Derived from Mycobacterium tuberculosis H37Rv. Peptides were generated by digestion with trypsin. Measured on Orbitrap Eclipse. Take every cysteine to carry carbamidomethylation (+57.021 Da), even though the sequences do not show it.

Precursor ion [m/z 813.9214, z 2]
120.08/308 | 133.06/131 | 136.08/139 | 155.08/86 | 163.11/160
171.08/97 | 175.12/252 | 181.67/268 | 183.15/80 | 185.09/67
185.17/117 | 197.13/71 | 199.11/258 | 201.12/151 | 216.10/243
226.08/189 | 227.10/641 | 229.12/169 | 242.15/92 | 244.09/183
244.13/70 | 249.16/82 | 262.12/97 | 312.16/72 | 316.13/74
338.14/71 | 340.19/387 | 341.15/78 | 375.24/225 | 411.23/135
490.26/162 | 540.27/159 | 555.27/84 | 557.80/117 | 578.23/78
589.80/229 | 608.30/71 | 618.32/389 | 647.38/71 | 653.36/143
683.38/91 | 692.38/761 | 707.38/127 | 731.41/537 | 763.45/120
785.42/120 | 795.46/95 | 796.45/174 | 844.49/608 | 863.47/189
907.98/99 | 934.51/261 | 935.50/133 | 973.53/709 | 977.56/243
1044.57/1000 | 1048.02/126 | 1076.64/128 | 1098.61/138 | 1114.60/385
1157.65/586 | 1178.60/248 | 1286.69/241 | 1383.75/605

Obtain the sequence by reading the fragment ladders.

The precursor ion at m/z 813.9214 carries charge 2+, so its neutral mass is 1625.828 Da.

y-ion ladder, read starting at the C-terminus, from H2O plus a proton (19.018):
y1 175.12: +156.10 = R
y3 375.24: +200.12 = possibly L/I + S, or T + V (order not shown)
y4 490.26: +115.02 = D
y5 618.32: +128.06 = Q
y6 731.41: +113.09 = L/I
y7 844.49: +113.08 = L/I
y8 973.53: +129.04 = E
y9 1044.57: +71.04 = A
y10 1157.65: +113.08 = L/I
y11 1286.69: +129.04 = E
y12 1383.75: +97.06 = P
Final y -> MH+: 243.09 = possibly D + Q, or E + N, or G + W (order not shown)

b series | from N-terminus | start H+ (1.007):
b2 244.09: +243.08 = possibly D + Q, or E + N, or G + W (order not shown)
b3 341.15: +97.06 = P

Sequence with mass gaps: [243.08]PELAELLQD[200.12]R. Any L could be I.

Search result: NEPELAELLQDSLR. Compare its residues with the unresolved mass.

NE weighs 243.086, for the gap of 243.08.
SL weighs 200.116, for the gap of 200.12.
Whole peptide: calculated 1625.826 Da, measured 1625.828.

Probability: 99%
Marked peaks:
| m/z | ion |
|---|---|
| 175.12 | y1 |
| 199.11 | int(EP-CO) |
| 201.12 | int(SL) |
| 216.10 | a2 |
| 226.08 | b2-H2O |
| 227.10 | int(EP) |
| 242.15 | int(LQ) |
| 244.09 | b2 |
| 340.19 | int(PEL) |
| 341.15 | b3 |
| 375.24 | y3 |
| 411.23 | int(PELA) |
| 490.26 | y4 |
| 540.27 | int(PELAE) |
| 618.32 | y5 |
| 683.38 | y12-H2O^2 |
| 692.38 | y12^2 |
| 731.41 | y6 |
| 844.49 | y7 |
| 973.53 | y8 |
| 1044.57 | y9 |
| 1157.65 | y10 |
| 1286.69 | y11 |
| 1383.75 | y12 |